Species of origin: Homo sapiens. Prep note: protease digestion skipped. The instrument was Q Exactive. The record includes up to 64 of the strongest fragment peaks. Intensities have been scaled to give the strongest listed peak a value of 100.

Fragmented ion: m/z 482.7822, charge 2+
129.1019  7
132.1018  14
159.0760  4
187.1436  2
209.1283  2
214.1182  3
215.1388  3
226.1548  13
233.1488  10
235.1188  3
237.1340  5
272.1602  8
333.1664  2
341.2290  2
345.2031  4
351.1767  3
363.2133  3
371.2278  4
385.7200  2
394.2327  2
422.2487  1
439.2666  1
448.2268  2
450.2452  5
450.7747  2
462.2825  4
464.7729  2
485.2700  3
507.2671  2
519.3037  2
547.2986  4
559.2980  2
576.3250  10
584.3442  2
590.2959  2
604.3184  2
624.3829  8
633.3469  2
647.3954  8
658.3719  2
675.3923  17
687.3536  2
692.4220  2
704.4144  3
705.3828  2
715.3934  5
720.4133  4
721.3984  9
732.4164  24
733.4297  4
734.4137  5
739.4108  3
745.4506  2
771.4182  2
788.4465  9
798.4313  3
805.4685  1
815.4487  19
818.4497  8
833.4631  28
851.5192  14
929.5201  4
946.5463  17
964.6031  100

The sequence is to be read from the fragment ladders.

The precursor sits at m/z 482.7822 with charge 2+, so the neutral mass is 963.550 Da.

y ladder (C-terminus first), start = water + proton (19.018):
y1 132.1018: +113.0840 = L/I
y2 233.1488: +101.0470 = T
y? 739.4108: +506.2620 = an open gap
The gap from the last y ion to the whole peptide (MH+) is 225.15, which corresponds to maybe K + P; order not shown

Start at 1.007 (a proton) and follow the b series from the N-terminus:
b2 226.1548: +225.1475 = maybe K + P; order not shown
b3 363.2133: +137.0585 = H
b4 462.2825: +99.0692 = V
b5 576.3250: +114.0425 = N
b6 675.3923: +99.0673 = V
b7 732.4164: +57.0241 = G
b8 833.4631: +101.0467 = T
From: last b ion; to: whole peptide (MH+ - H2O); difference: 113.08 = L/I

Putting the steps together: <gap 225.1475>HVNVGTL. This is not a full sequence. I and L are not distinguished.

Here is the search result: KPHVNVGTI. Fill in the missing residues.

KP weighs 225.148, for the gap of 225.1475.
Peptide mass: 963.550 Da (calculated).

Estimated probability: 99%
Fragment assignments:
y1 132.1018
y2 233.1488
y7 739.4108
b2 226.1548
b3 363.2133
b4 462.2825
b5 576.3250
b6 675.3923
b7 732.4164
b8 833.4631
y2-18 215.1388
y3-18 272.1602
y4-18 371.2278
y5-18 485.2700
y6-18 584.3442
y7-18 721.3984
y8-18 818.4497
b2-17 209.1283
b3-18 345.2031
b5-17 559.2980
b6-17 658.3719
b7-17 715.3934
b8-18 815.4487
a6 647.3954
a8 805.4685
internal GT 159.0760
internal VN 214.1182
internal PH 235.1188
internal HV 237.1340
internal HVN 351.1767
internal PHVN 448.2268
internal HVNV 450.2452
internal PHVNV 547.2986
internal PHVNVG 604.3184